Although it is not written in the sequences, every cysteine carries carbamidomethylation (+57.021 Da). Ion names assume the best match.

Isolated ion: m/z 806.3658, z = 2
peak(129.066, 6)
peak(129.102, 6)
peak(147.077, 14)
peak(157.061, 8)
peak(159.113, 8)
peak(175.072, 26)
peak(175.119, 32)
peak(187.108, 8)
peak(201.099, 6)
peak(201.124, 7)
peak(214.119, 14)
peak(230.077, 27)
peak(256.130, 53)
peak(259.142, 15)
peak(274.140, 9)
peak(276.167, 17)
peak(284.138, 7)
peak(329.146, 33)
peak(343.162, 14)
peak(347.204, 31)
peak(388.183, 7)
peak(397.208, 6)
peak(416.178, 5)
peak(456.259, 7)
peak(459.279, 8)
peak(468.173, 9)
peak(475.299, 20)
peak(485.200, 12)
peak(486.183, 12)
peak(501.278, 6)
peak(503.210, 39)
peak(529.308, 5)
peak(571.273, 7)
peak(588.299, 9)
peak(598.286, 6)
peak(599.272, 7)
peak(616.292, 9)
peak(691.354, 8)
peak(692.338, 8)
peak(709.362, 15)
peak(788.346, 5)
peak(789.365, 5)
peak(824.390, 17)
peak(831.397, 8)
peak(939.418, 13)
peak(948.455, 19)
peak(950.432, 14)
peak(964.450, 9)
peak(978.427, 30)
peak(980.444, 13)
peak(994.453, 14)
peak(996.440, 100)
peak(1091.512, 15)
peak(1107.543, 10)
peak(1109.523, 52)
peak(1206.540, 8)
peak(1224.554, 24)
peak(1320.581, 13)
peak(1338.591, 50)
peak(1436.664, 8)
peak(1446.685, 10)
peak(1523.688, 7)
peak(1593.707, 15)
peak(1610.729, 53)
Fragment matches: -
Putative IDs: unknown
Precursor neutral mass: 1610.717 Da

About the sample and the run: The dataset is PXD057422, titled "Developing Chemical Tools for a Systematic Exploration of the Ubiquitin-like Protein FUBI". The sample was obtained from Homo sapiens. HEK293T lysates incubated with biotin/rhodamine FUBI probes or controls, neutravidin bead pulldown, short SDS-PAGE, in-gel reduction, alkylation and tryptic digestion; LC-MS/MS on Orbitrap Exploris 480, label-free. Sample details: strain: HEK293T; material: cell lysate pulldown; extract: neutravidin affinity pulldown. Cleaved with trypsin. Mass spectrometer: Orbitrap Exploris 480. Note that fragments of known charge are reported as if singly charged.